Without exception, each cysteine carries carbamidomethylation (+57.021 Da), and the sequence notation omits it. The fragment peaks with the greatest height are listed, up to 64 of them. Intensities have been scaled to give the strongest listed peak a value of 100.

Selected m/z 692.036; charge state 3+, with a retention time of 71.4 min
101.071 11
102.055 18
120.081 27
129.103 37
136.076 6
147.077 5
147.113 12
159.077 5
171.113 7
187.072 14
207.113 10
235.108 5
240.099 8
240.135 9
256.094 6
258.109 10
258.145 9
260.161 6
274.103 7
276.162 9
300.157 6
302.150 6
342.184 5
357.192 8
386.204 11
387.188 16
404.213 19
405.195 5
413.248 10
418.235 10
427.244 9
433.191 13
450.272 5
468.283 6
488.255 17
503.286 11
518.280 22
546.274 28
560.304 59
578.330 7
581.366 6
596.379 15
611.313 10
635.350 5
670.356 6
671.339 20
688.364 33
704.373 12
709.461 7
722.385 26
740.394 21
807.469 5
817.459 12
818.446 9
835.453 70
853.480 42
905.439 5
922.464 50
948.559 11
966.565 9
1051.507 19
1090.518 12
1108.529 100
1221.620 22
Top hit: EQKPLGSIIGESFQGVQEK (confidence 99%)
Modified residues: none
Molecular formula: C91H148N24O31
Calculated monoisotopic mass: 2073.0742 Da
Backbone bonds with an ion: 12 of 18
Observed mass: 2073.086 Da
Order not fixed by the main ion series: E1-Q2, P4-S7, S12-F13, Q17-E18
Fragment annotation: 101.07 is imm Q, 102.06 is a1, 120.08 is imm F, 129.10 is y1-H2O, 147.11 is y1, 159.08 is int(GE-CO), 171.11 is int(LG), 187.07 is int(GE), 207.11 is int(SF-CO), 235.11 is int(SF), 240.10 is b2-H2O, 256.09 is int(GES-H2O), 258.11 is b2, 258.15 is y2-H2O, 274.10 is int(GES), 300.16 is int(IGE), 386.20 is b3, 387.19 is y3-NH3, 404.21 is y3, 418.24 is b8-H2O 2+, 427.24 is b8 2+, 468.28 is int(PLGSI), 503.29 is y4, 560.30 is y5, 578.33 is b5-H2O, 581.37 is int(PLGSII), 611.31 is y11 2+, 635.35 is b6-H2O, 670.36 is y6-H2O, 671.34 is y6-NH3, 688.36 is y6, 722.39 is b7-H2O, 740.39 is b7, 853.48 is b8, 905.44 is y8-NH3, 922.46 is y8, 948.56 is b9-H2O, 966.57 is b9, 1051.51 is y9, 1090.52 is y10-H2O, 1108.53 is y10, 1221.62 is y11

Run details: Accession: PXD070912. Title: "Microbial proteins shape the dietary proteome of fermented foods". Sample details: material: tempeh; extract: SDS lysate, S-Trap tryptic peptides. The enzyme used for digestion was trypsin. Instrument: Orbitrap Exploris 480 (fragmentation by HCD).